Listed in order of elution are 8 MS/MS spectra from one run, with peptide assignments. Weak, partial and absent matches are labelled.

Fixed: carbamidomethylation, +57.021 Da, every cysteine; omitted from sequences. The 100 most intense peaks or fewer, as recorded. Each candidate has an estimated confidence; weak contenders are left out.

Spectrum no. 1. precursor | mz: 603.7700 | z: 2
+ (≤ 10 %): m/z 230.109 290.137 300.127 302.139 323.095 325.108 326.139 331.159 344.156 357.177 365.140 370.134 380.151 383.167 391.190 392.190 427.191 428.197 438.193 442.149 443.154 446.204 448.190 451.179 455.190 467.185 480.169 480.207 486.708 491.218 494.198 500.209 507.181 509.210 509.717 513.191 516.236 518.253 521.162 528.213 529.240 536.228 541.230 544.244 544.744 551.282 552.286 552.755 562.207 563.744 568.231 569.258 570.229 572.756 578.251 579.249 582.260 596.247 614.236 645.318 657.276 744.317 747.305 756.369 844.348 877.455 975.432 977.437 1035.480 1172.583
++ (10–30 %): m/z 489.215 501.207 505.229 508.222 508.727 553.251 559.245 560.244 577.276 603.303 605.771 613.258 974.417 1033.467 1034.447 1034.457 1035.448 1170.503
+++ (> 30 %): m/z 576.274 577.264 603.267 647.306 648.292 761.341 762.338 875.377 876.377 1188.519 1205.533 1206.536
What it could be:
1. TAGTN[Deamidated]NAANTDR - 75%
2. TAGTNNAANTDR selected as M+1 - 20%
A deamidated peptide is hard to tell from a heavier isotope of the unmodified one.
Source protein: TonB-dependent outer membrane channel HutA (hutA, A0A0H3CA06); Position in protein: 232-243; Organism: Caulobacter vibrioides
Peak identities (first sequence): [(391.190, "y3"), (505.229, "y4"), (576.274, "y5"), (647.306, "y6"), (761.341, "y7"), (977.437, "y9"), (489.215, "y9^2"), (1034.447, "y10"), (553.251, "y11^2"), (230.109, "b3"), (331.159, "b4"), (559.245, "y5-17"), (744.317, "y7-17"), (480.207, "y9-18^2"), (509.210, "y10-17^2"), (544.244, "y11-18^2"), (544.744, "y11-17^2"), (613.258, "b7-18"), (614.236, "b7-17"), (392.190, "y3+i"), (560.244, "y5-17+i"), (577.276, "y5+i"), (762.338, "y7+i"), (1035.448, "y10+i")]

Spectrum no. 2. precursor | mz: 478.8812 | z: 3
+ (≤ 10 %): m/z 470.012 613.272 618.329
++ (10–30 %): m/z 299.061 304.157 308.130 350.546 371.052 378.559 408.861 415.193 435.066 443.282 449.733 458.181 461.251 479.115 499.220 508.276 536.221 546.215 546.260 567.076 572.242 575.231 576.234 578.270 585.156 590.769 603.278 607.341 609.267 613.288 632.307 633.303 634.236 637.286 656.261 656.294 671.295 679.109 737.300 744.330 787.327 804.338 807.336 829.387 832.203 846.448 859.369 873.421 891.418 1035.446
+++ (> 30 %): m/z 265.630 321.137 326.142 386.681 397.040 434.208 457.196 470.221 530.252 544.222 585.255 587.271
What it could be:
1. SMTHSPYTPEER - 45%
2. anything else - 55%
Peak identities: [(304.157, "y2"), (530.252, "y4"), (265.630, "y4^2"), (891.418, "y7"), (544.222, "b5"), (321.137, "b6^2"), (804.338, "b7"), (415.193, "y3-18"), (613.288, "y5-18"), (873.421, "y7-18"), (326.142, "int. THS")]

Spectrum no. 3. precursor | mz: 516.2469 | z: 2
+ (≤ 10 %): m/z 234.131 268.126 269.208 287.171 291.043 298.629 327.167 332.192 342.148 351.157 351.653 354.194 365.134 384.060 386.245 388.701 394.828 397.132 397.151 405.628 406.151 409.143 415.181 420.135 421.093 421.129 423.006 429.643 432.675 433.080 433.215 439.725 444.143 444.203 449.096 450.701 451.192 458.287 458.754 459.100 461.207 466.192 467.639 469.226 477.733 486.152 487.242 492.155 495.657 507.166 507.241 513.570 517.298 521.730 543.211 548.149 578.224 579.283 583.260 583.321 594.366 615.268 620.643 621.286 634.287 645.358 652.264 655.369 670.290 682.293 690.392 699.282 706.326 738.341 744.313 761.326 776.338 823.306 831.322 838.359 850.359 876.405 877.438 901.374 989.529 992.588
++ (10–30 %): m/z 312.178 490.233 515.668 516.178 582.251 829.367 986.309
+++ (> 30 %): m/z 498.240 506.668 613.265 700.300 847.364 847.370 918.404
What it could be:
1. LAFSDGEHR - 99%
Source protein: EcsC family protein (CCNA_01786, A0A0H3CAB3); Position in protein: 146-154; Organism: Caulobacter vibrioides; Peptide ends: one end was not made by the enzyme
Peak identities: [(312.178, "y2"), (498.240, "y4"), (613.265, "y5"), (700.300, "y6"), (847.370, "y7"), (918.404, "y8"), (332.192, "b3"), (298.629, "y5-17^2"), (682.293, "y6-18"), (829.367, "y7-18"), (415.181, "y7-18^2"), (901.374, "y8-17"), (450.701, "y8-18^2"), (451.192, "y8-17^2"), (507.241, "precursor-18^2")]

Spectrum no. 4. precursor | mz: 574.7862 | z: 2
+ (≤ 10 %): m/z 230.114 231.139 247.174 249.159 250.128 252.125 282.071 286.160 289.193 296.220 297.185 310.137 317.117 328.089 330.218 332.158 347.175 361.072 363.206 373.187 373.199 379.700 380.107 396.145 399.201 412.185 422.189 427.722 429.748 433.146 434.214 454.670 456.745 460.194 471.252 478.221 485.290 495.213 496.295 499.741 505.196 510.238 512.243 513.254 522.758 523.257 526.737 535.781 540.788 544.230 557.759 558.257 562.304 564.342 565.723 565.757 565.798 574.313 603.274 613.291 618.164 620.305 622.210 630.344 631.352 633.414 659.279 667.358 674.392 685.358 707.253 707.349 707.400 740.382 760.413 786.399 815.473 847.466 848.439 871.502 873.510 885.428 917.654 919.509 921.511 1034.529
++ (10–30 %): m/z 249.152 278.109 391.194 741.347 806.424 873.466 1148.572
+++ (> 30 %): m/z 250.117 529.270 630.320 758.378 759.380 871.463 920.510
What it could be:
1. NYIQTPQER - 99%
Source protein: TonB-dependent receptor (CCNA_02910, A0A0H3CBS1); Position in protein: 304-312; Organism: Caulobacter vibrioides; Peptide ends: one end was not made by the enzyme
Peak identities: [(529.270, "y4"), (630.320, "y5"), (758.378, "y6"), (379.700, "y6^2"), (871.463, "y7"), (1034.529, "y8"), (278.109, "b2"), (391.194, "b3"), (620.305, "b5"), (512.243, "y4-17"), (613.291, "y5-17"), (740.382, "y6-18"), (741.347, "y6-17"), (427.722, "y7-17^2"), (373.187, "b3-18"), (603.274, "b5-17"), (250.117, "a2"), (363.206, "a3"), (1148.572, "precursor"), (230.114, "int. QT"), (759.380, "y6+i")]

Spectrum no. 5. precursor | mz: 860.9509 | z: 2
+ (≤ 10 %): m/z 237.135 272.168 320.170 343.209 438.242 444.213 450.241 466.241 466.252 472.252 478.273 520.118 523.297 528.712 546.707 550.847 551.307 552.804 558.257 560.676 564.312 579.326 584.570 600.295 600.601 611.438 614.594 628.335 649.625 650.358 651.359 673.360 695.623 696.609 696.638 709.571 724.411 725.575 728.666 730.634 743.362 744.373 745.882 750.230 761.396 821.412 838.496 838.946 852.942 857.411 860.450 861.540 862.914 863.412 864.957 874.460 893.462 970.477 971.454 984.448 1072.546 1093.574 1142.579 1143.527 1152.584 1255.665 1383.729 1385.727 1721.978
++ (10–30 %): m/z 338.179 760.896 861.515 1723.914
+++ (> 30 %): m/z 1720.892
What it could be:
1. TVHGALATLNDGVEAPR - 99%
Source protein: ROS/MUCR transcriptional regulator (CCNA_01418, A0A0H3C7B0); Position in protein: 47-63; Organism: Caulobacter vibrioides
Peak identities: [(272.168, "y2"), (343.209, "y3"), (472.252, "y4"), (628.335, "y6"), (743.362, "y7"), (857.411, "y8"), (970.477, "y9"), (1142.579, "y11"), (1255.665, "y12"), (1383.729, "y14"), (760.896, "y15^2"), (338.179, "b3"), (466.241, "b5"), (579.326, "b6"), (650.358, "b7"), (1093.574, "b11"), (320.170, "b3-18"), (438.242, "a5"), (1720.892, "precursor"), (761.396, "y15^2+i")]

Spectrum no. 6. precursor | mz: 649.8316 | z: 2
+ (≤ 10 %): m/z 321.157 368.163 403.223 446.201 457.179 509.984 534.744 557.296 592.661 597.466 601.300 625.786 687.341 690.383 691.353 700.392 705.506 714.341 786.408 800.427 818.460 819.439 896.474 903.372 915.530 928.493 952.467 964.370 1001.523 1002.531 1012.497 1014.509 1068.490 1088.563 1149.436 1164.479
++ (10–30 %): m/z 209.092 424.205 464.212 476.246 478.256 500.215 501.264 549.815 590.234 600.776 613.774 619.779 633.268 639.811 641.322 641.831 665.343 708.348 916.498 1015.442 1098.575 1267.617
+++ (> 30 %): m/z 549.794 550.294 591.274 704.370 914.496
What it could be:
1. EAPSPLLDEATR - 99%
Source protein: propionyl-CoA carboxylase (CCNA_02261, A0A0H3CA85); Position in protein: 241-252; Organism: Caulobacter vibrioides; Peptide ends: one end was not made by the enzyme
Peak identities: [(476.246, "y4"), (591.274, "y5"), (704.370, "y6"), (914.496, "y8"), (1001.523, "y9"), (501.264, "y9^2"), (1098.575, "y10"), (549.794, "y10^2"), (952.467, "b9"), (687.341, "y6-17"), (800.427, "y7-17"), (896.474, "y8-18"), (464.212, "b5-18"), (690.383, "b7-18"), (641.322, "precursor-17^2"), (1002.531, "y9+i")]

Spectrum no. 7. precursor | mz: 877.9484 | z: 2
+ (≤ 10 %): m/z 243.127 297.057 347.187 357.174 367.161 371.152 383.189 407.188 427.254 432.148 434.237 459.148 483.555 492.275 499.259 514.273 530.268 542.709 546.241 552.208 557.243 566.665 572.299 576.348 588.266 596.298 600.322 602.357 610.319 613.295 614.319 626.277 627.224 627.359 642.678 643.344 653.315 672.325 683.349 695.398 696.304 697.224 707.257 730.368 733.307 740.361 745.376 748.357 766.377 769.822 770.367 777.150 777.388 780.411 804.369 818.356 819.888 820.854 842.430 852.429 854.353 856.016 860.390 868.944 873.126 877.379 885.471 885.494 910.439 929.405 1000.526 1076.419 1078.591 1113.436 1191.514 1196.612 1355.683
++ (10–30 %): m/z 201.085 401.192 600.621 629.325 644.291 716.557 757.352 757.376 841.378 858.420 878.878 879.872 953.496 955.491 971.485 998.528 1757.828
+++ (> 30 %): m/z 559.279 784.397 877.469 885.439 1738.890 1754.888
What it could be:
1. ISAQIDQ[Deamidated]LTPQPTEGR - 40%
2. anything else - 60%
Peak identities: [(559.279, "y5"), (784.397, "y7"), (885.439, "y8"), (998.528, "y9"), (1355.683, "y12"), (757.376, "b7"), (971.485, "b9"), (1196.612, "b11"), (766.377, "y7-18"), (613.295, "y11-17^2"), (383.189, "b4-17"), (610.319, "b6-18"), (740.361, "b7-17"), (852.429, "b8-18"), (953.496, "b9-18"), (868.944, "precursor-18^2"), (1754.888, "precursor"), (357.174, "int. QID")]

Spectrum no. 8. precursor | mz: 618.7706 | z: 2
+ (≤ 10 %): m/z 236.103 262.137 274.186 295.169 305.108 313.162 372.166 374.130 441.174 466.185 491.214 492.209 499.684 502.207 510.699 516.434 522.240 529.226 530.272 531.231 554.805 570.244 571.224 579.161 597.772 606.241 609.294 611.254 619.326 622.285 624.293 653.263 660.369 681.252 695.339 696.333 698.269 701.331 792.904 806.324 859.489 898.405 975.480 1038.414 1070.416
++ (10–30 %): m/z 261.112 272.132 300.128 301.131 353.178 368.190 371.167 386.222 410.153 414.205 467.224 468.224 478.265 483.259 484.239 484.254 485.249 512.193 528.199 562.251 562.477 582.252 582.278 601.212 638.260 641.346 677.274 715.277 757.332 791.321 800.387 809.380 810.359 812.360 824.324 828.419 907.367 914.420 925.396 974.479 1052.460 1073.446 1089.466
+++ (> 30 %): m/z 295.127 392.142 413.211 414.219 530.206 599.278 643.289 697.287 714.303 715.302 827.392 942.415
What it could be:
1. NANIADDIDFE - 99%
Source protein: AIM24 family protein (CCNA_01172, A0A0H3C5S8); Position in protein: 16-26; Organism: Caulobacter vibrioides; Peptide ends: one end was not made by the enzyme
Peak identities: [(295.127, "y2"), (410.153, "y3"), (638.260, "y5"), (824.324, "y7"), (300.128, "b3"), (413.211, "b4"), (484.254, "b5"), (599.278, "b6"), (714.303, "b7"), (827.392, "b8"), (942.415, "b9"), (1089.466, "b10"), (392.142, "y3-18"), (806.324, "y7-18"), (467.224, "b5-17"), (582.252, "b6-17"), (697.287, "b7-17"), (809.380, "b8-18"), (810.359, "b8-17"), (925.396, "b9-17"), (272.132, "a3"), (914.420, "a9"), (468.224, "b5-17+i"), (715.302, "b7+i")]

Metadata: The biological source of the sample is Caulobacter vibrioides NA1000. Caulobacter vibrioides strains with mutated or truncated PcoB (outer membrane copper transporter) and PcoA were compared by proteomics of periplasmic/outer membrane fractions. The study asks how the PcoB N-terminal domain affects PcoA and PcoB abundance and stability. Sample details: strain: NA1000; medium: PYE. Proteolysis: trypsin. Note that the instrument was timsTOF Pro.